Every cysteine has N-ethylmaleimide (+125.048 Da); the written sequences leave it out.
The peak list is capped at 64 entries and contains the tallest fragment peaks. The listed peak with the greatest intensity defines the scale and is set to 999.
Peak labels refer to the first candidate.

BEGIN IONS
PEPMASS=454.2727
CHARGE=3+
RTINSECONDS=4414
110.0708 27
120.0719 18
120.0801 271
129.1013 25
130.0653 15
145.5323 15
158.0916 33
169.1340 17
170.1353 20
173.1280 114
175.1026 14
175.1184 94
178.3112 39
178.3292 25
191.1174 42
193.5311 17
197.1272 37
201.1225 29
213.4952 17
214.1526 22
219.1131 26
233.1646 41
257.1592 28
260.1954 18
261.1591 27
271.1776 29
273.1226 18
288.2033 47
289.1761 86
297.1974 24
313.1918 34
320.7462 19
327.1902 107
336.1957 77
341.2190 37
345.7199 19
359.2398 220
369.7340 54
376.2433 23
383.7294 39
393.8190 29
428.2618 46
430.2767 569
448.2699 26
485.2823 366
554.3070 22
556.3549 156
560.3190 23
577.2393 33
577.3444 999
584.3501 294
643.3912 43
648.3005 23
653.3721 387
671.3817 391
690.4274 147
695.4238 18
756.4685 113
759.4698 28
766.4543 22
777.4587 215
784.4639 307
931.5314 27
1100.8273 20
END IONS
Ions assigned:
577.3444,y5
430.2767,y4
671.3817,b7
653.3721,b7-H2O
485.2823,b5
784.4639,b8
584.3501,b6
120.0801,immonium F
359.2398,y3
777.4587,y7
556.3549,a6
690.4274,y6
173.1280,int(SL-CO)
756.4685,a8
327.1902,b7-H2O++
175.1184,y1
289.1761,y5++
336.1957,b7++
288.2033,y2
428.2618,b4
643.3912,a7
191.1174,int(FA-CO)
233.1646,int(LF-CO)
383.7294,b8-H2O++
158.0916,b3++
271.1776,y2-NH3
201.1225,int(SL)
931.5314,b9
261.1591,int(LF)
448.2699,precursor-H2O+++
219.1131,int(FA)
560.3190,y5-NH3
766.4543,b8-H2O
345.7199,y6++
Best candidate: RTGLGVSLFAALR
Assignment confidence: 99%
Modifications: none | Elemental formula: C61H105N19O16 | Calculated mass: 1359.7987 Da | Mass error: -1.8 ppm | Share of listed intensity explained: 88% | Cleavages seen: 10 of 12 | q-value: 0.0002 | Measured neutral mass: 1359.796 Da | Residues the ladder does not order: R1-G3

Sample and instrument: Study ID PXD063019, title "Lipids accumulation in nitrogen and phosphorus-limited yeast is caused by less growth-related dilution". The study's record names Yarrowia lipolytica and Rhodotorula toruloides. Cryomilled cells lysed in SDS, reduced, NEM-alkylated, methanol-chloroform precipitated, UPS2 spiked, LysC/trypsin digested, medium-pH reverse-phase fractionated into 24 fractions; label-free DDA on nLC-1200 with Orbitrap Fusion Lumos, 90-min gradient. Recorded for this sample: strain: IFO0880; material: cells; method: label-free data-dependent acquisition, Orbitrap Fusion Lumos. Digestion of the proteins employed trypsin. Ions fragmented via HCD.